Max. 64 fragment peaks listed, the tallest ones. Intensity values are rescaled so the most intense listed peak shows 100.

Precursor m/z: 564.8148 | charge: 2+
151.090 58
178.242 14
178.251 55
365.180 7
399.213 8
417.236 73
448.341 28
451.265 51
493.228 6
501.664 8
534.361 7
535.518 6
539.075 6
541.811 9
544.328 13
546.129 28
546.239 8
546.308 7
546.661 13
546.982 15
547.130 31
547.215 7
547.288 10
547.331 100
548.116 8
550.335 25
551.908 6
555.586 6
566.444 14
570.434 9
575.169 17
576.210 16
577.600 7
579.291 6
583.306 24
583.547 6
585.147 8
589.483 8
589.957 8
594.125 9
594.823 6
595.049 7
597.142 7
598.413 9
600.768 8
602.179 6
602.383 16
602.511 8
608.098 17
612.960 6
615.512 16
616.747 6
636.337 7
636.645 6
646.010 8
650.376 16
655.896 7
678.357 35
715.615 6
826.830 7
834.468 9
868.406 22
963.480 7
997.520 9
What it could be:
- (pyro)-QALPWVRYI (prob. 0.90)
Mods: cyclisation to pyroglutamate on the N-terminus | Matched intensity: 21% | Cleavages seen: 5 of 8 | Precursor neutral mass: 1127.615 Da | Stretches of unproven order: Q1-L3, P4-W5
Peak identities:
151.090 58 ?
178.242 14 ?
178.251 55 ?
365.180 7 ?
399.213 8 ?
417.236 73 y6++
448.341 28 ?
451.265 51 y3
493.228 6 ?
501.664 8 ?
534.361 7 ?
535.518 6 ?
539.075 6 ?
541.811 9 ?
544.328 13 ?
546.129 28 ?
546.239 8 ?
546.308 7 ?
546.661 13 ?
546.982 15 ?
547.130 31 ?
547.215 7 ?
547.288 10 ?
547.331 100 ?
548.116 8 ?
550.335 25 y4
551.908 6 ?
555.586 6 ?
566.444 14 ?
570.434 9 ?
575.169 17 ?
576.210 16 ?
577.600 7 ?
579.291 6 b5
583.306 24 ?
583.547 6 ?
585.147 8 ?
589.483 8 ?
589.957 8 ?
594.125 9 ?
594.823 6 ?
595.049 7 ?
597.142 7 ?
598.413 9 ?
600.768 8 ?
602.179 6 ?
602.383 16 ?
602.511 8 ?
608.098 17 ?
612.960 6 ?
615.512 16 ?
616.747 6 ?
636.337 7 ?
636.645 6 ?
646.010 8 ?
650.376 16 ?
655.896 7 ?
678.357 35 b6
715.615 6 ?
826.830 7 ?
834.468 9 b7
868.406 22 ?
963.480 7 ?
997.520 9 b8

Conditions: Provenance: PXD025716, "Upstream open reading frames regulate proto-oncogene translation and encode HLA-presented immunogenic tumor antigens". The sample analysed here came from Homo sapiens. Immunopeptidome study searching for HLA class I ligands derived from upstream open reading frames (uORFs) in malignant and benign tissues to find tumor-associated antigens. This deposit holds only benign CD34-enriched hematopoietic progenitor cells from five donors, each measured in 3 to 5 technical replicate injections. Conditions of this sample: material: CD34-enriched hematopoietic progenitor cells from mobilized blood; clinical group: benign (no hematological malignancy); extract: HLA class I peptides (W6/32 immunoaffinity); method: nano-LC-MS/MS, Orbitrap Fusion Lumos, CID, positive. No protease was added before measurement. The fragments were produced by CID.